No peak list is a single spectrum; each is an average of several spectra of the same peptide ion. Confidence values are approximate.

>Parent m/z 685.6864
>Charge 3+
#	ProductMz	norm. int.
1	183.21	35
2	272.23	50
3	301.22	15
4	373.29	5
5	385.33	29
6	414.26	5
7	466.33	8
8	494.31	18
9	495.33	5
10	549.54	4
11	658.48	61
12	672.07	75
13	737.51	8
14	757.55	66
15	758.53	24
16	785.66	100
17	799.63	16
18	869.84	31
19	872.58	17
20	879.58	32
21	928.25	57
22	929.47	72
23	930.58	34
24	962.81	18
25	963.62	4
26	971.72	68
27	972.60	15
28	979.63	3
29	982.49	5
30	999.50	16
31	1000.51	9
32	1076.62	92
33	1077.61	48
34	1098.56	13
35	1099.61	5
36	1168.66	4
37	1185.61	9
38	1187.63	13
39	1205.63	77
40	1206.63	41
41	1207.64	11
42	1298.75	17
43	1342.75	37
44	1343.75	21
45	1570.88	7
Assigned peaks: {"b2-H2O": 183.21, "y2": 272.23, "y3": 385.33, "y5": 658.48, "y11++": 672.07, "y6": 757.55, "y6 M+1": 758.53, "y14++": 785.66, "y7": 872.58, "y16++": 928.25, "y8": 929.47, "y8 M+1": 930.58, "y17-H2O++": 962.81, "y17++": 971.72, "b9": 979.63, "y9": 1076.62, "y9 M+1": 1077.61, "y10-H2O": 1187.63, "y10": 1205.63, "y10 M+1": 1206.63, "b12": 1298.75, "y11": 1342.75, "y11 M+1": 1343.75}
Best hit: LSVWGGLHEFGDVSWLPR
How sure: near certain
Next best: none close
Formula: C97H139N25O25 | Bond coverage: 12 of 17 | Residues whose order the peaks leave open: V3-W4, G5-L7, S14-W15, P17-R18

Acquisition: The sample was sourced from Zea mays. The technique used to fragment the peptides was HCD. Fragments were measured at unit resolution, so match them within 0.5 m/z.